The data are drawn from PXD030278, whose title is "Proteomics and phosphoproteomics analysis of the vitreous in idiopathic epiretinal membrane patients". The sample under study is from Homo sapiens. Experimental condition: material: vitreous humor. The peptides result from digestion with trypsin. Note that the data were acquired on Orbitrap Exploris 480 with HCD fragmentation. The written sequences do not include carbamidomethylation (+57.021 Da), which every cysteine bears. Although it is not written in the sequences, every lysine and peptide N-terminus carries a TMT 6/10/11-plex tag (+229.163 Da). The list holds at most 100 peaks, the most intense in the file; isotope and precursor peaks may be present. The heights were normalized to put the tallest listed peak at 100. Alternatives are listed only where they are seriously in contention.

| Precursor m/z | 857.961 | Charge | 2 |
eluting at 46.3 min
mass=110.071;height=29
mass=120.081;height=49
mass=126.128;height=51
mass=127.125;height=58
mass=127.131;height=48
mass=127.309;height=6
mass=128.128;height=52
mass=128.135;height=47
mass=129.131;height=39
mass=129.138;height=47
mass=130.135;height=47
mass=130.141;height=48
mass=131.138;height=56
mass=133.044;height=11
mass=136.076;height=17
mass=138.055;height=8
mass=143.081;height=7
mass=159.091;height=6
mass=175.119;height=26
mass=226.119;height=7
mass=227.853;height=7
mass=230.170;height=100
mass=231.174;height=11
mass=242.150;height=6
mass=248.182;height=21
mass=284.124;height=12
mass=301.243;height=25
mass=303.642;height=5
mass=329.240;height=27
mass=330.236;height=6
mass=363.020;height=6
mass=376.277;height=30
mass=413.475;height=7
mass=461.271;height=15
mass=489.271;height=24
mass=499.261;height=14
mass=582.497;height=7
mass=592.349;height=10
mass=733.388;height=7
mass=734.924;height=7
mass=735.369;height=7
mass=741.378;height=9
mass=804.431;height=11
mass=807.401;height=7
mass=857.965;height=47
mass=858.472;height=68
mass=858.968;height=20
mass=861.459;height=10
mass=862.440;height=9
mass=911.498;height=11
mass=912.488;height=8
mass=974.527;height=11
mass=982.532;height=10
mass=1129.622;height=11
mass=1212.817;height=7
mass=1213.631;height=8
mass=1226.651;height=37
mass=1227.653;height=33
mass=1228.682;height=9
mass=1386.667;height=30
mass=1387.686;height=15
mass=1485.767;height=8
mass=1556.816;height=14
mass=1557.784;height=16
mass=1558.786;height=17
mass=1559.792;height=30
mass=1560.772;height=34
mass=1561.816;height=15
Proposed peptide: VCPFAGILEN[-17.0265]GAVR, 70%; or none of these, 30%
Matched peaks: 120.081 immonium F, 126.128 reporter, 127.125 reporter, 127.131 reporter, 128.128 reporter, 128.135 reporter, 129.131 reporter, 129.138 reporter, 130.135 reporter, 130.141 reporter, 131.138 reporter, 133.044 immonium C(cam), 175.119 y1, 230.170 whole tag, 231.174 whole tag M+1, 242.150 int(AGI), 301.243 a1, 329.240 b1, 461.271 a2, 489.271 b2, 499.261 y5, 733.388 b4, 741.378 y7, 804.431 b5, 857.965 precursor++, 858.472 precursor++ M+1, 858.968 precursor++ M+2, 861.459 b6, 911.498 y9, 974.527 b7, 982.532 y10, 1129.622 y11, 1226.651 y12, 1227.653 y12 M+1, 1386.667 y13